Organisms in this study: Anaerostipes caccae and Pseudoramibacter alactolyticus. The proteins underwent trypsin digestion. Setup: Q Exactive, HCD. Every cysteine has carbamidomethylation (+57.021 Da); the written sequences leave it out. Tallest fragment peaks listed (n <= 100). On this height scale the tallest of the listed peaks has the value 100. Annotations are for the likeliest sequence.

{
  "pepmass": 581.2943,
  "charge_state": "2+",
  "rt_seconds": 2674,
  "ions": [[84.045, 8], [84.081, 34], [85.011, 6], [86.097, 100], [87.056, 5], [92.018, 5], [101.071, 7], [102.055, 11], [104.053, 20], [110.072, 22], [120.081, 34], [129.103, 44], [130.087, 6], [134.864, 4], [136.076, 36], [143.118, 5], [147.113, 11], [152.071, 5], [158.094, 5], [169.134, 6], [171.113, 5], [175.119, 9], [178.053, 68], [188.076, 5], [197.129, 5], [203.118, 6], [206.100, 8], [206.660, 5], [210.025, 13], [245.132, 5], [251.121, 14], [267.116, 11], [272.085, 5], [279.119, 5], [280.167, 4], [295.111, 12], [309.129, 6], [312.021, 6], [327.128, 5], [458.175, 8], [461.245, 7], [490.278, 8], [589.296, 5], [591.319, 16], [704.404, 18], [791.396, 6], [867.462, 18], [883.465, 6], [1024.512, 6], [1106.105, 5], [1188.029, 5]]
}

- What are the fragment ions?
  86.097,imm L/I
104.053,imm M
120.081,imm F
136.076,imm Y
158.094,y1-NH3
175.119,y1
267.116,a2
295.111,b2
458.175,b3
490.278,y4
591.319,y5
704.404,y6

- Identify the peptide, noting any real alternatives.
  M[+15.9949]FYITPAFR (prob. 0.99)

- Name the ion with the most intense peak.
  m/z 86.097 is due to imm L/I, that is, the immonium ion of leucine or isoleucine.

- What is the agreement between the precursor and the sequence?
  Theory gives m/z 581.2917; the error is then +4.5 ppm.

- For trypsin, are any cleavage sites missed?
  No missed sites.

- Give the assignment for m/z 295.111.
  At m/z 295.111: b2, corresponding to the first 2 residues (MF), charge 1+.